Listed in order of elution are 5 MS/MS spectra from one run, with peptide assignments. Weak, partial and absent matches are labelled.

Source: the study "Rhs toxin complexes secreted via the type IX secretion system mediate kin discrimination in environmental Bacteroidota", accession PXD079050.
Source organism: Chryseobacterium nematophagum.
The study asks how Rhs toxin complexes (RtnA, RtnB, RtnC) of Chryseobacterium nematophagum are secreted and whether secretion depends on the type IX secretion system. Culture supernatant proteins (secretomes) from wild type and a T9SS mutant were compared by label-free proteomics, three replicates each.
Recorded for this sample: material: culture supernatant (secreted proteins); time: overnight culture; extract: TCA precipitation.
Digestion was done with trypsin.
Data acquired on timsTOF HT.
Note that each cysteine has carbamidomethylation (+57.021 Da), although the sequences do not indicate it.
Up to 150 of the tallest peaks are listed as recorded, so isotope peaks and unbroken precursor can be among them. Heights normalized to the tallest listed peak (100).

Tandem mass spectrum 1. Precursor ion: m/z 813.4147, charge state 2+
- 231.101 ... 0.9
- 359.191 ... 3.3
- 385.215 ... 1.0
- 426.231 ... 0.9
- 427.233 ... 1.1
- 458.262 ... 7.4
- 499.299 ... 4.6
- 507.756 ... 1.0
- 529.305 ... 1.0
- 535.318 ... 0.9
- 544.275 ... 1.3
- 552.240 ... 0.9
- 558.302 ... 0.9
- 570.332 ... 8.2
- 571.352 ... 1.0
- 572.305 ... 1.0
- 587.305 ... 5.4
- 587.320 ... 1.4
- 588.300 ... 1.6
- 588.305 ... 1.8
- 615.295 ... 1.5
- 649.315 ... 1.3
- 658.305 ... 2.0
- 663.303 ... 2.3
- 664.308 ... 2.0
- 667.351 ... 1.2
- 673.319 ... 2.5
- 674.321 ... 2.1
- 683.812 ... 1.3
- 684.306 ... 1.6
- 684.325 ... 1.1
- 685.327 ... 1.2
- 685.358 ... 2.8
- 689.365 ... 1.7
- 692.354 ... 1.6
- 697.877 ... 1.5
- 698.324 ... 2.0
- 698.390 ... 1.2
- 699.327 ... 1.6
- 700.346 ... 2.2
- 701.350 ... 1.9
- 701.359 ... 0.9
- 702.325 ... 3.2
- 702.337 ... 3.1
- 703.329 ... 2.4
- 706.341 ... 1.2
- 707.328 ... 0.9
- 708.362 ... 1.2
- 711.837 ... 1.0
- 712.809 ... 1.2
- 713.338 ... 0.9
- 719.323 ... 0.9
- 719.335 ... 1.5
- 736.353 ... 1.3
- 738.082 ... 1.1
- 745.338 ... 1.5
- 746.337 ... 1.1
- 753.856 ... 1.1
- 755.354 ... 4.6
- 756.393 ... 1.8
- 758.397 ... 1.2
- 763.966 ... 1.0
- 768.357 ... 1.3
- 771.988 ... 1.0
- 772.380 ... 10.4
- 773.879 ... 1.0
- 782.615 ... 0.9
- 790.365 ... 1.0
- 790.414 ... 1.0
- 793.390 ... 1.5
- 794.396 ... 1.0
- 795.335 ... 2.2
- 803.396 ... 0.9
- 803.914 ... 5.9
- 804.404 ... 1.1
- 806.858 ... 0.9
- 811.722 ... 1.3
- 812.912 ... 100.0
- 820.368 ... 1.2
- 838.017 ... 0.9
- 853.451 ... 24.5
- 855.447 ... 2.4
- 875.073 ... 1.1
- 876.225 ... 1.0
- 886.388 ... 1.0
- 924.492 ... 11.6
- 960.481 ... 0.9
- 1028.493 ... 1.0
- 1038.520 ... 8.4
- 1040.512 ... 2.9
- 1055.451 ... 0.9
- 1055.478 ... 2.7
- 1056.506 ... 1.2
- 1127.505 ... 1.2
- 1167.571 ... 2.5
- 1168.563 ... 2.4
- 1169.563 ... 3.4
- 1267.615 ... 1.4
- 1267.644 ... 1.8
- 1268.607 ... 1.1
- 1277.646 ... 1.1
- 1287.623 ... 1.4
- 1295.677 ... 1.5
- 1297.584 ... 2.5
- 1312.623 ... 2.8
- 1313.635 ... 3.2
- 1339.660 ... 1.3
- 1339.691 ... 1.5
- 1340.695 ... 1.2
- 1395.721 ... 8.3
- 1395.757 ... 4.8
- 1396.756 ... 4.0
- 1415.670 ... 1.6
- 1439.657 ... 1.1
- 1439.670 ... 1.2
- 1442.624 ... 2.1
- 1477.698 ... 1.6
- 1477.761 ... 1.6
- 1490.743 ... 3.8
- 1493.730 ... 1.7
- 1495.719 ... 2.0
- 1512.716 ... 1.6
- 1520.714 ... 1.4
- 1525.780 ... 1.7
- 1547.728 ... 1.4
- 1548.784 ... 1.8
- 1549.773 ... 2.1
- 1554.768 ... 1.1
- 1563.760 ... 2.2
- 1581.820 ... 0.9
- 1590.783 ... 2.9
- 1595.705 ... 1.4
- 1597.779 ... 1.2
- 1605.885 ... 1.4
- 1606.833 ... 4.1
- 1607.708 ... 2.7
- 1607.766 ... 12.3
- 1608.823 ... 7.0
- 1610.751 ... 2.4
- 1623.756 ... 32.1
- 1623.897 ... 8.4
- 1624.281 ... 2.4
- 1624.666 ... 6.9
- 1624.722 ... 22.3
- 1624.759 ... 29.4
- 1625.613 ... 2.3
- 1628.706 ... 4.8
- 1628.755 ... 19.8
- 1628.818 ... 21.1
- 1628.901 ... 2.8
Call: TEKVENAPADAPNIR isolated at M+1 [fairly high]
Ion assignments: 231.101 b2, 359.191 b3, 385.215 y3-NH3, 427.233 y8²⁺, 458.262 b4, 499.299 y4, 570.332 y5, 587.305 b5, 588.305 b5 iso1, 667.351 y6-H2O, 684.306 b6-NH3, 685.358 y6, 689.365 y13-NH3²⁺, 697.877 y13²⁺, 755.354 b7-NH3, 756.393 y7, 772.380 b7, 803.914 precursor-H2O²⁺, 804.404 precursor-NH3²⁺, 812.912 precursor²⁺, 853.451 y8, 924.492 y9, 1038.520 y10, 1055.478 b10, 1167.571 y11

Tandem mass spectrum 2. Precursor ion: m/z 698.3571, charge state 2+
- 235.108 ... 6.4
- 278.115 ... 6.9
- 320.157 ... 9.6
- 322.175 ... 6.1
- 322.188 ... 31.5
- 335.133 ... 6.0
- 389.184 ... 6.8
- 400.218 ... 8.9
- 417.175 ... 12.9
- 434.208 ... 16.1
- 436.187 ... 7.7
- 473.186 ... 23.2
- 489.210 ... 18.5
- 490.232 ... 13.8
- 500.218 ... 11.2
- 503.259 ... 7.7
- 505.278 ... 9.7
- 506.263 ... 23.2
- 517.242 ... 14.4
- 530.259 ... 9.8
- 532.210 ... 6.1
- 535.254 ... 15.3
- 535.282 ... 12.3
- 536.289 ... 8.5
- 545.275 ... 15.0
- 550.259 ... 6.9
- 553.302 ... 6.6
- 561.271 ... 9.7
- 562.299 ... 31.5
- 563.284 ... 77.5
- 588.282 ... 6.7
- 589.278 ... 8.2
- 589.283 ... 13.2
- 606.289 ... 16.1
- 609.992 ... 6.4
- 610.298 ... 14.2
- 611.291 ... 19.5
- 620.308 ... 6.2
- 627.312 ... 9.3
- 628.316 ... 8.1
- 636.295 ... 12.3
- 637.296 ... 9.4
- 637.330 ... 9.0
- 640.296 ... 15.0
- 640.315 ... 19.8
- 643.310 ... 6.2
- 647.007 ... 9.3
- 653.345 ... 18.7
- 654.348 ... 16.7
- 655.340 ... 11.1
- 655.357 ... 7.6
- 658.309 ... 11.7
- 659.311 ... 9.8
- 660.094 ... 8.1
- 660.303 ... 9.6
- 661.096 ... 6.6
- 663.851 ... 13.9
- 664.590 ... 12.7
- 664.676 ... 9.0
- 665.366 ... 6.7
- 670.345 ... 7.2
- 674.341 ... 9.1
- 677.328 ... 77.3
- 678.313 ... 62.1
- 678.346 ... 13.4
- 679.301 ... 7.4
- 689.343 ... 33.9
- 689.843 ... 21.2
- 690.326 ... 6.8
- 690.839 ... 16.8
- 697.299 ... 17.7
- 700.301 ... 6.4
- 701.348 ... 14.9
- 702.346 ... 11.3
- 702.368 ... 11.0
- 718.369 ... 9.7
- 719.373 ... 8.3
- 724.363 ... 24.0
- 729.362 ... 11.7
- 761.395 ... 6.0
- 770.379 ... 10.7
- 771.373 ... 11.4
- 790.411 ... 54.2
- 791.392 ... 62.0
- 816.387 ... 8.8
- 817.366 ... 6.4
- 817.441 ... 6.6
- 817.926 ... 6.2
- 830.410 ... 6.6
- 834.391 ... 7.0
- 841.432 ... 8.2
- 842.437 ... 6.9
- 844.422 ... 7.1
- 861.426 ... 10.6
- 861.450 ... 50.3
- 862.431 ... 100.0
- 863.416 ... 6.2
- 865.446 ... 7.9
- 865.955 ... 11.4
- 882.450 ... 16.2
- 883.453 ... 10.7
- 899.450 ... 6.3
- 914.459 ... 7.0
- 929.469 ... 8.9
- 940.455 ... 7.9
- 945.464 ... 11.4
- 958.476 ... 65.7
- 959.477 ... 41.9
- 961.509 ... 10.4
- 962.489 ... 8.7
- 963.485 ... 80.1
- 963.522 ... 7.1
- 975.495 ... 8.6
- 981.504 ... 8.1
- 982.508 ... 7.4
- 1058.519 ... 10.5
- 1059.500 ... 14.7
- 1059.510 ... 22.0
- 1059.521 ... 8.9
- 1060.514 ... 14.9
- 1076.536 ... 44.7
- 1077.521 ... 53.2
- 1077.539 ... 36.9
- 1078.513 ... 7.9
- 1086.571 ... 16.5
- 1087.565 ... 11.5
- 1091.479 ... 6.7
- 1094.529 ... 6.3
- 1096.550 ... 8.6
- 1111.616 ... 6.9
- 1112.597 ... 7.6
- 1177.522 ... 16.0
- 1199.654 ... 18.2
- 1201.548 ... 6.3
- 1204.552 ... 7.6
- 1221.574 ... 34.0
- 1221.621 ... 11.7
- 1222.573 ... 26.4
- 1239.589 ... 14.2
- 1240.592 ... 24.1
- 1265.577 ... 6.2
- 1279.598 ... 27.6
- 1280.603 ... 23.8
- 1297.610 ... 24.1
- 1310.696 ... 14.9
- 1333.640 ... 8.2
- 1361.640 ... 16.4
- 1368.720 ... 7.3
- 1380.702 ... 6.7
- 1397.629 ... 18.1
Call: VGYNTAINGPFN[Deamidated]K [low]; else VGYNTAIN[Deamidated]GPFNK [low]
Ion assignments (top candidate): 320.157 b3, 335.133 GYN internal, 400.218 NTAI internal, 417.175 b4-NH3, 434.208 b4, 436.187 GYNT internal, 506.263 y4, 517.242 b5-H2O, 530.259 y10-NH3²⁺, 535.254 b5, 563.284 y5, 588.282 b6-H2O, 606.289 b6, 611.291 y11-H2O²⁺, 620.308 y11²⁺, 640.296 y12-NH3²⁺, 660.303 y6-NH3, 677.328 y6, 689.343 precursor-H2O²⁺, 689.843 precursor-H2O²⁺ iso1, 790.411 y7, 816.387 b8-NH3, 844.422 y8-NH3, 861.450 y8, 945.464 y9-NH3, 962.489 y9, 1058.519 y10-H2O, 1059.510 y10-NH3, 1059.521 y10-H2O iso1, 1060.514 y10-NH3 iso1, 1076.536 y10, 1077.539 y10 iso1, 1221.574 y11-H2O, 1222.573 y11-H2O iso1, 1239.589 y11, 1279.598 y12-NH3, 1280.603 y12-NH3 iso1

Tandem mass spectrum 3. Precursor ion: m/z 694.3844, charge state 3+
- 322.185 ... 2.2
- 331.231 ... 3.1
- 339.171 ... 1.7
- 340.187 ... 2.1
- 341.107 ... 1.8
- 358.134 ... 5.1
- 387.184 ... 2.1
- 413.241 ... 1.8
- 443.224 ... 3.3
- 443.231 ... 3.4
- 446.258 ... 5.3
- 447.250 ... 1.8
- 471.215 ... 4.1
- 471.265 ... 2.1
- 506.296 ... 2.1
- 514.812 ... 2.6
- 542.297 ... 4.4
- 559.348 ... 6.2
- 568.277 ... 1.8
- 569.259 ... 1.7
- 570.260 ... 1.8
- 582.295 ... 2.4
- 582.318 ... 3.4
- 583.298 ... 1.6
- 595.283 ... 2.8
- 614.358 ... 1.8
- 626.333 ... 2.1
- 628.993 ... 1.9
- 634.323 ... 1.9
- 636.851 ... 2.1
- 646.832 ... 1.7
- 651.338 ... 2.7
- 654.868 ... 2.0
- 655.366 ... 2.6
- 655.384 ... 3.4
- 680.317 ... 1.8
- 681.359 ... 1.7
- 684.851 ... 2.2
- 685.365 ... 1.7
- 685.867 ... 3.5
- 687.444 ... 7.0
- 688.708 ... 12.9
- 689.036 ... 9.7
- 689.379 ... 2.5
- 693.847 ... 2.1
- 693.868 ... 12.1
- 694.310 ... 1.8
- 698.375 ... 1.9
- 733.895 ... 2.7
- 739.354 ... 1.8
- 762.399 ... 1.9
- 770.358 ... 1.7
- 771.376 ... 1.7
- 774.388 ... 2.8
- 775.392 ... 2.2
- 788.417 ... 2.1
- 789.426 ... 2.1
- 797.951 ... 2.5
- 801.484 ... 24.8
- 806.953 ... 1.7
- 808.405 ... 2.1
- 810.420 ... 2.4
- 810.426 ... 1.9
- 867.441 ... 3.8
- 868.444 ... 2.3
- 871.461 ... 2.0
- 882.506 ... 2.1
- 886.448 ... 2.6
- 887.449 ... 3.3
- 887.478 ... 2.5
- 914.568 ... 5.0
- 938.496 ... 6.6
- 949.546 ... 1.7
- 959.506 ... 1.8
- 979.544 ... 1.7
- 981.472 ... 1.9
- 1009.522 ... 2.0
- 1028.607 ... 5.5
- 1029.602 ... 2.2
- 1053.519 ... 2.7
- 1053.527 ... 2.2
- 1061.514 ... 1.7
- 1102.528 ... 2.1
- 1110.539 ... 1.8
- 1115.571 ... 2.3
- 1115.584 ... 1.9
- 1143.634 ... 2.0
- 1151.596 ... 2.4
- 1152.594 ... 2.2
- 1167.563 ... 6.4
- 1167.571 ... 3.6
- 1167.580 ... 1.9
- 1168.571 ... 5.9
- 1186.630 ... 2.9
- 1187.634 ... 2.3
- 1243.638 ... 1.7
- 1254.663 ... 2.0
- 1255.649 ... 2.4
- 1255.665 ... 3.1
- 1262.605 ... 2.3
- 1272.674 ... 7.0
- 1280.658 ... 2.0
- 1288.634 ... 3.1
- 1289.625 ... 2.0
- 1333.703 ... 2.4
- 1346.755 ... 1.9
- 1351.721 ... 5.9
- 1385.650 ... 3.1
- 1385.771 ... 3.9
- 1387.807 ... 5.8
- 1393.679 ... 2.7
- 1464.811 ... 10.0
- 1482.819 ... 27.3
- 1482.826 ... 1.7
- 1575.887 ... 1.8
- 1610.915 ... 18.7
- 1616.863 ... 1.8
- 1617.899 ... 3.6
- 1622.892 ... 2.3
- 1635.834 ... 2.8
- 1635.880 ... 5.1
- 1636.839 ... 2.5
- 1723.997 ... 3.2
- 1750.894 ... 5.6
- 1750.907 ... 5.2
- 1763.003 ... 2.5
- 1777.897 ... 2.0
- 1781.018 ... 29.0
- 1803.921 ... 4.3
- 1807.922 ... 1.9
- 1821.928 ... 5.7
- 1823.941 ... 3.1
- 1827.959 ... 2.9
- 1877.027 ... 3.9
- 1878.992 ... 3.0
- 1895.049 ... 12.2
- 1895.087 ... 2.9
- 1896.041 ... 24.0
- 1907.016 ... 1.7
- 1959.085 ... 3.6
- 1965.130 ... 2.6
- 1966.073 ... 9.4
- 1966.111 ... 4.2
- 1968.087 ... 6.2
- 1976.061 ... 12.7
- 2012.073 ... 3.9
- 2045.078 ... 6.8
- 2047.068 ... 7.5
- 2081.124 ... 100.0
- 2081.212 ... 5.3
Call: NADGIKPIQ[Deamidated]DNINKIDAIK [high]
Ion assignments: 331.231 y3, 340.187 PIQ[Deamidated] internal, 341.107 b4-NH3, 358.134 b4, 413.241 IDAI internal, 443.224 a5, 446.258 y4, 471.215 b5, 506.296 y9-NH3²⁺, 514.812 y9²⁺, 559.348 y5, 569.259 PIQ[Deamidated]DN internal, 582.295 b6-NH3, 583.298 b6-NH3 iso1, 636.851 y11²⁺, 687.444 y6, 688.708 precursor-NH3³⁺, 689.036 precursor-NH3³⁺ iso1, 801.484 y7, 867.441 b16-NH3²⁺, 882.506 y16-NH3²⁺, 914.568 y8, 938.496 b9, 959.506 b18-NH3²⁺, 1028.607 y9, 1029.602 y9 iso1, 1053.519 b10, 1143.634 y10, 1167.563 b11, 1168.571 b11 iso1, 1254.663 y11-H2O, 1255.649 y11-NH3, 1272.674 y11, 1280.658 b12, 1385.771 y12, 1464.811 y13-H2O, 1482.819 y13, 1610.915 y14, 1635.880 b15, 1723.997 y15, 1750.894 b16, 1763.003 y16-H2O, 1781.018 y16, 1803.921 b17-H2O, 1821.928 b17, 1878.992 y17-NH3, 1896.041 y17, 2081.124 precursor

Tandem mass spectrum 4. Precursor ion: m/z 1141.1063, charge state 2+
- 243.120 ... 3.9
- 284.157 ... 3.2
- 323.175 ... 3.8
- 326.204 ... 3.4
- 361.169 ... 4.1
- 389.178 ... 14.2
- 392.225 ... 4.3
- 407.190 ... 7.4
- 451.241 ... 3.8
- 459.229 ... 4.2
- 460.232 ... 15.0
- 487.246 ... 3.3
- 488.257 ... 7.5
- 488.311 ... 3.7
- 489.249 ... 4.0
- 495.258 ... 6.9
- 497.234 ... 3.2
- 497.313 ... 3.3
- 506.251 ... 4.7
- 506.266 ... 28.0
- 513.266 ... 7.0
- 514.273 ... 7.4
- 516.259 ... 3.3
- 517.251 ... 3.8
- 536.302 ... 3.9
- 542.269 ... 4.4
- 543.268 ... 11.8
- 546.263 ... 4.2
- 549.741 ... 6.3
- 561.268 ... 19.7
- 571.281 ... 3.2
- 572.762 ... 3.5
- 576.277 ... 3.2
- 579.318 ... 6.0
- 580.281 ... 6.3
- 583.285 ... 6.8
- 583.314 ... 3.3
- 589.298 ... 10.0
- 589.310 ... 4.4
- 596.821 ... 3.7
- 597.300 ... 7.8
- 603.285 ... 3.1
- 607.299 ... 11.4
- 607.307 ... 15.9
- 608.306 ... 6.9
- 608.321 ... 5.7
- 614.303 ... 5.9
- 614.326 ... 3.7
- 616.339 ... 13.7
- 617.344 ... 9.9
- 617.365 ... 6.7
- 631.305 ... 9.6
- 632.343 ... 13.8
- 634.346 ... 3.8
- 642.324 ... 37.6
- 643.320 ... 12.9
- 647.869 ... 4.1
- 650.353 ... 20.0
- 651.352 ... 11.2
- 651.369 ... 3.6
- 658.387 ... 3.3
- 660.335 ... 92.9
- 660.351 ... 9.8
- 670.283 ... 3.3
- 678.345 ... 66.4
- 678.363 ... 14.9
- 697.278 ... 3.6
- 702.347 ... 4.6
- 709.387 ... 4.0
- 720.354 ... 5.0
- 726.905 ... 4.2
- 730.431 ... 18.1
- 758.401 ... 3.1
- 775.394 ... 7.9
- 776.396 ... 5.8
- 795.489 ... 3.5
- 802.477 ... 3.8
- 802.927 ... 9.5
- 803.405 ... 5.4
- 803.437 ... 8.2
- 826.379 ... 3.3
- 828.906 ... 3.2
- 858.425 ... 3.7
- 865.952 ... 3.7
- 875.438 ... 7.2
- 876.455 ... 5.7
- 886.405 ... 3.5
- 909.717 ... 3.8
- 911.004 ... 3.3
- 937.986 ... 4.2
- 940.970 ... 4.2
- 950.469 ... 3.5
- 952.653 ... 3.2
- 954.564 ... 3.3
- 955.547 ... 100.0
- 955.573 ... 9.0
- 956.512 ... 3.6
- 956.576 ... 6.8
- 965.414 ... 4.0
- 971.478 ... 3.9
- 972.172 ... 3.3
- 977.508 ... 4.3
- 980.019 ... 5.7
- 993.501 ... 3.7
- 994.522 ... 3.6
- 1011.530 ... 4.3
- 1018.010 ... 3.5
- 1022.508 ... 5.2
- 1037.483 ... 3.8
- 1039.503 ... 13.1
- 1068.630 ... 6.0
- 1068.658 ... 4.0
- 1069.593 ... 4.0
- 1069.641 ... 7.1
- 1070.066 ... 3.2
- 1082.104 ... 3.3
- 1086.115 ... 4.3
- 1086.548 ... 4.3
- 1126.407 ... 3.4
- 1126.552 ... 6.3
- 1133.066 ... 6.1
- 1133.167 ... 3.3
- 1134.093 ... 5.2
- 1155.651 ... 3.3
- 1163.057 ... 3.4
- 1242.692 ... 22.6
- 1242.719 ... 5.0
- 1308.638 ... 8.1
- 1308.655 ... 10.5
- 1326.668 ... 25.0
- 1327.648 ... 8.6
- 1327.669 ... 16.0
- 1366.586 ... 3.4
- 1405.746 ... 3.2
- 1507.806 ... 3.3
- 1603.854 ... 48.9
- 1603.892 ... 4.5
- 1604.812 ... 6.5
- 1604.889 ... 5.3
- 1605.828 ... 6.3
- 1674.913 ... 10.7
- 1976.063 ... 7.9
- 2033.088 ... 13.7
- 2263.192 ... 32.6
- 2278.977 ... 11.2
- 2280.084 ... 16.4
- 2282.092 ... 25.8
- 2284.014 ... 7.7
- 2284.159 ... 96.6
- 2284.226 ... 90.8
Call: FTGTVTAPTYSSIPGALQ[Deamidated]DILK [low]
Ion assignments: 389.178 b4-H2O, 407.190 b4, 488.257 b5-H2O, 488.311 y4, 506.266 b5, 579.318 a6, 589.298 b6-H2O, 607.307 b6, 608.306 b6 iso1, 650.353 a7, 651.352 a7 iso1, 660.335 b7-H2O, 678.345 b7, 730.431 y6, 775.394 b8, 776.396 b8 iso1, 858.425 b9-H2O, 876.455 b9, 955.547 y9, 980.019 y19-NH3²⁺, 1039.503 b10, 1068.630 y10, 1069.641 y10 iso1, 1126.552 b11, 1155.651 y11, 1242.692 y12, 1308.655 b13-H2O, 1326.668 b13, 1327.669 b13 iso1, 1405.746 y13, 1603.854 y15, 1674.913 y16, 1976.063 y19, 2033.088 y20

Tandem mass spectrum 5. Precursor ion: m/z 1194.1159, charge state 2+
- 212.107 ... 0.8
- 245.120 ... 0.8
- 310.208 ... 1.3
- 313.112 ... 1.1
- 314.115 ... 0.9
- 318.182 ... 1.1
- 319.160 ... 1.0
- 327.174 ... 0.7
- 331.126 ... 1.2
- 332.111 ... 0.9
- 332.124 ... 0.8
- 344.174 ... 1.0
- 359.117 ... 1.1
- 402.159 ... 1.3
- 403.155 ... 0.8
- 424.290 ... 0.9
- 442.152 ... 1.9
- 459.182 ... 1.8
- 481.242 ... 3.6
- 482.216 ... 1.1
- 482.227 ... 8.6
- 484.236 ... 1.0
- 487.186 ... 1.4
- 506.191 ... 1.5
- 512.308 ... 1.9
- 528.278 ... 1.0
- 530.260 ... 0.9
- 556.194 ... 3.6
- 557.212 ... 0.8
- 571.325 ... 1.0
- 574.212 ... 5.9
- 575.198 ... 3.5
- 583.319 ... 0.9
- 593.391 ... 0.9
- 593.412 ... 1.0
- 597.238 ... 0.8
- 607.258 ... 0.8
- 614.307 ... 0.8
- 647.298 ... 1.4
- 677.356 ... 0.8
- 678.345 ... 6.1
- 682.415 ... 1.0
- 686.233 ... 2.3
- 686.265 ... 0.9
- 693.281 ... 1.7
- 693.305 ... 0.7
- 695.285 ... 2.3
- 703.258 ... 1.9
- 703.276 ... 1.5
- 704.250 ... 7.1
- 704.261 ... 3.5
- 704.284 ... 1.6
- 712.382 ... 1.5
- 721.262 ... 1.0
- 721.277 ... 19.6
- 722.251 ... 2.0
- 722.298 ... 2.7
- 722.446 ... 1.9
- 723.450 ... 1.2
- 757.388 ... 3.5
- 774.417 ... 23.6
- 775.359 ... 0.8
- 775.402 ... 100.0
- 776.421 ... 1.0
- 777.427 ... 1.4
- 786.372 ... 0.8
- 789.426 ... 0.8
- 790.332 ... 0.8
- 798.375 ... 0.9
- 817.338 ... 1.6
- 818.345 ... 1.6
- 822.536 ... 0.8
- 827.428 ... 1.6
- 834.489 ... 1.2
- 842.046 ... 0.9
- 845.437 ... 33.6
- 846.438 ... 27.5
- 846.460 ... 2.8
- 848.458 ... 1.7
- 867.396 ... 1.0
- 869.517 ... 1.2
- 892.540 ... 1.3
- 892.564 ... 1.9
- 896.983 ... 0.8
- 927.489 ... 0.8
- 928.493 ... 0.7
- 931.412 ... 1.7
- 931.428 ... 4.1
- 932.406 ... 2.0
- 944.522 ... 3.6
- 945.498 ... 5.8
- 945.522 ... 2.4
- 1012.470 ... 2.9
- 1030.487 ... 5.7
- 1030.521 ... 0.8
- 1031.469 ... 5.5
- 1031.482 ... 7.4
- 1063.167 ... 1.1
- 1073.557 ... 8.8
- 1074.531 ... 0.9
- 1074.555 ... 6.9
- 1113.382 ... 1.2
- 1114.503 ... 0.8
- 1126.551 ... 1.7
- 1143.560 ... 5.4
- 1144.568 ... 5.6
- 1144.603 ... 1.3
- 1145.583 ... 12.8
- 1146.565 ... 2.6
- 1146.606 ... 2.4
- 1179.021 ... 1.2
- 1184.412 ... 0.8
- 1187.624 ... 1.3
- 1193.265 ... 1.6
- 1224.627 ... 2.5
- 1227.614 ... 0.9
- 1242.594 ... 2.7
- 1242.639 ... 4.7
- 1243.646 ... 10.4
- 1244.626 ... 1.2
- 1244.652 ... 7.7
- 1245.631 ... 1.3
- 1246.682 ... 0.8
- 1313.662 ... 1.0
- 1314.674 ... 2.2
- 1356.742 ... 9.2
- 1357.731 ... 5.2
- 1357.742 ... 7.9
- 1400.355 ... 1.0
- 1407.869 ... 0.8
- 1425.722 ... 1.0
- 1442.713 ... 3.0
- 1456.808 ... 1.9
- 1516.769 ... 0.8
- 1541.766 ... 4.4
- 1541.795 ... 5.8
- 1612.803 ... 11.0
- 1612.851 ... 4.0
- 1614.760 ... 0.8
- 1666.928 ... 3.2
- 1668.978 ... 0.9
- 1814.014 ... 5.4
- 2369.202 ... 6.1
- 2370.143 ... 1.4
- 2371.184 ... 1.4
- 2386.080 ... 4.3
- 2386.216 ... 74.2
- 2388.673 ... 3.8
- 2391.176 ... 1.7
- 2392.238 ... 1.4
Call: DTNAGDFPLVLVAEVAPPVYN[Deamidated]GK [medium]
Ion assignments: 313.112 b3-H2O, 319.160 y3, 331.126 b3, 402.159 b4, 442.152 b5-NH3, 459.182 b5, 482.227 y4, 556.194 b6-H2O, 574.212 b6, 614.307 y12-NH3²⁺, 678.345 y6, 693.281 a7, 703.276 b7-H2O, 704.250 b7-NH3, 721.277 b7, 775.402 y7, 931.412 b9, 945.498 y9, 1012.470 b10-H2O, 1030.487 b10, 1031.482 b10 iso1, 1074.531 y10, 1126.551 b11-NH3, 1143.560 b11, 1144.568 b11 iso1, 1145.583 y11, 1224.627 b12-H2O, 1227.614 y12-NH3, 1242.639 b12, 1244.626 y12, 1245.631 y12 iso1, 1313.662 b13, 1442.713 b14, 1456.808 y14, 1541.795 b15, 1612.803 b16, 1666.928 y16, 1814.014 y17